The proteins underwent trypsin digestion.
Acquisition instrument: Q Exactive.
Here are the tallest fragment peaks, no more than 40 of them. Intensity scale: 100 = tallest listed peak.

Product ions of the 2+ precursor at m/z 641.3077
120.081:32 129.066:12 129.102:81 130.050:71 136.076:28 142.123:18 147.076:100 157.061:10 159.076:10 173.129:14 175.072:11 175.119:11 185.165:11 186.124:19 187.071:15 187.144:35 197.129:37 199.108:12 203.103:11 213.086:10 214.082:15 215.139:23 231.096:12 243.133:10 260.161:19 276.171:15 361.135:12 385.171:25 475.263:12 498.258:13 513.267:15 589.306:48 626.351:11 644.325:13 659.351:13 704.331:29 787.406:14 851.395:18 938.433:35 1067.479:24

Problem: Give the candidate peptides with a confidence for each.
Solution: LTESFDNGRGSV
Confidence in the match: very strong

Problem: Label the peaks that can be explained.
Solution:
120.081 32 immonium F
129.066 12 unknown
129.102 81 unknown
130.050 71 unknown
136.076 28 unknown
142.123 18 unknown
147.076 100 unknown
157.061 10 unknown
159.076 10 unknown
173.129 14 unknown
175.072 11 unknown
175.119 11 unknown
185.165 11 unknown
186.124 19 unknown
187.071 15 unknown
187.144 35 a2
197.129 37 b2-H2O
199.108 12 unknown
203.103 11 unknown
213.086 10 unknown
214.082 15 unknown
215.139 23 b2
231.096 12 unknown
243.133 10 unknown
260.161 19 unknown
276.171 15 unknown
361.135 12 unknown
385.171 25 unknown
475.263 12 y5
498.258 13 unknown
513.267 15 unknown
589.306 48 y6
626.351 11 unknown
644.325 13 unknown
659.351 13 unknown
704.331 29 y7
787.406 14 unknown
851.395 18 y8
938.433 35 y9
1067.479 24 y10